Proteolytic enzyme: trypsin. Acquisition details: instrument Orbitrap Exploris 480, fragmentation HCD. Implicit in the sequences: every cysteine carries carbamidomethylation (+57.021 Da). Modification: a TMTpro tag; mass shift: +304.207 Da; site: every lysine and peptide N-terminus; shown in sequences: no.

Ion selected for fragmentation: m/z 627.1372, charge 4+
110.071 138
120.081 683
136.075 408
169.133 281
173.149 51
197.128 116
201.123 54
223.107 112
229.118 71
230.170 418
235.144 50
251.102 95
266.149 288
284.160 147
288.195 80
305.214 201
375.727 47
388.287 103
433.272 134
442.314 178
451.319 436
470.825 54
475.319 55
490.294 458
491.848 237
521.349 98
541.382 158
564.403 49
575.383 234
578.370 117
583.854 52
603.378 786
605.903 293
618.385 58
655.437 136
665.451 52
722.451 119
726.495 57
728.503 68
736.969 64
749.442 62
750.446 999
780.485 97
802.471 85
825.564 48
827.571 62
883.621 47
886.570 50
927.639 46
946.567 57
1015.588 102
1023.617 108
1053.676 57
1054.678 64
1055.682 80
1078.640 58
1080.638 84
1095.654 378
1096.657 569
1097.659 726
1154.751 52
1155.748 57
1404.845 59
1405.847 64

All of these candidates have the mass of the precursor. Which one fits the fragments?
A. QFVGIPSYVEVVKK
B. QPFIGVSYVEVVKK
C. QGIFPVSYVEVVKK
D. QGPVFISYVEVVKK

C, i.e. QGIFPVSYVEVVKK. The matched b and y ions number 11 for A, 11 for B, 14 for C and 12 for D.

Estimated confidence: confident, 99%
Assignments: y1 at 451.32; y2 at 883.62; y2++ at 442.31; y3++ at 491.85; y4++ at 541.38; y5++ at 605.90; y6++ at 655.44; y7++ at 736.97; y8++ at 780.49; b1 at 433.27; b2 at 490.29; b3 at 603.38; b4 at 750.45; b6 at 946.57; b7-H2O at 1015.59; a3 at 575.38; a4 at 722.45; internal PV-CO at 169.13; internal PV at 197.13; internal VE-CO at 201.12; internal SY-CO at 223.11; internal VE at 229.12; internal SY at 251.10; internal PVS-H2O at 266.15; internal PVS at 284.16; imm. F at 120.08; imm. Y at 136.08; whole tag at 305.21